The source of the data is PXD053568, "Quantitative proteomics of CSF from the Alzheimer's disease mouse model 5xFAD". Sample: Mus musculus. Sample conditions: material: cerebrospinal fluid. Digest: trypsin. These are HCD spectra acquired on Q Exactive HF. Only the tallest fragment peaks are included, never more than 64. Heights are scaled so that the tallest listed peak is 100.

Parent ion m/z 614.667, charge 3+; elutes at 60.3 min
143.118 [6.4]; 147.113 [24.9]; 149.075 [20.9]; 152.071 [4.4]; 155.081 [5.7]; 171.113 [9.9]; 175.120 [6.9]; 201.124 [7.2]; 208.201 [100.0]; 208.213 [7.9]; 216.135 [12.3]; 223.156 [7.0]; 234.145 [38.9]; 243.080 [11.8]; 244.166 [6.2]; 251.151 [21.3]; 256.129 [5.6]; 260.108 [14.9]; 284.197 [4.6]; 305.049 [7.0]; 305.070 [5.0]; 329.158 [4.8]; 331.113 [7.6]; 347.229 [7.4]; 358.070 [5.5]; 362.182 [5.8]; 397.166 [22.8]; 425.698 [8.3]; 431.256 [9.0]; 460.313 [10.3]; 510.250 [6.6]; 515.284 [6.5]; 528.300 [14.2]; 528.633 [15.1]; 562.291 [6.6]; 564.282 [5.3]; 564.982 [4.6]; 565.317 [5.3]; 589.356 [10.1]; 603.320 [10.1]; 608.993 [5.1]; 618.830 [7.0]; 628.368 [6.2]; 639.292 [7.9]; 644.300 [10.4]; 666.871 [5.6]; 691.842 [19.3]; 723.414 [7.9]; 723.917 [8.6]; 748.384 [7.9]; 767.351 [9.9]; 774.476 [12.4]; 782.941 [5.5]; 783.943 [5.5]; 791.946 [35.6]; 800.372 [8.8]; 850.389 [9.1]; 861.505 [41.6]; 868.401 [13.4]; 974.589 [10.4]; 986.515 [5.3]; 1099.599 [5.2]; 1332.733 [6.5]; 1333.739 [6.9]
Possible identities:
  MQHLEQTLSK(cam)ELISK, 0.80
  MQHLEQTLSKE(cam)LISK, 0.05
Observed mass: 1840.979 Da
Marked peaks for the leading candidate:
y1: 147.113
internal-LS: 201.124
y2-H2O: 216.135
internal-HL-CO: 223.156
y2: 234.145
b2-NH3: 243.080
internal-HL: 251.151
b2: 260.108
y3: 347.229
b3: 397.166
b7-H2O^2: 425.698
y7^2: 431.256
y4: 460.313
b4: 510.250
internal-LSK(cam)E: 515.284
y13^3: 528.300
y13^3+i: 528.633
y5: 589.356
p-NH3^3: 608.993
b5: 639.292
y11^2: 666.871
b11^2: 691.842
y12^2: 723.414
y12^2+i: 723.917
b12^2: 748.384
b6: 767.351
y6: 774.476
y13-H2O^2: 782.941
y13^2: 791.946
b7-H2O: 850.389
y7: 861.505
b7: 868.401
y8: 974.589
y11: 1332.733
y11+i: 1333.739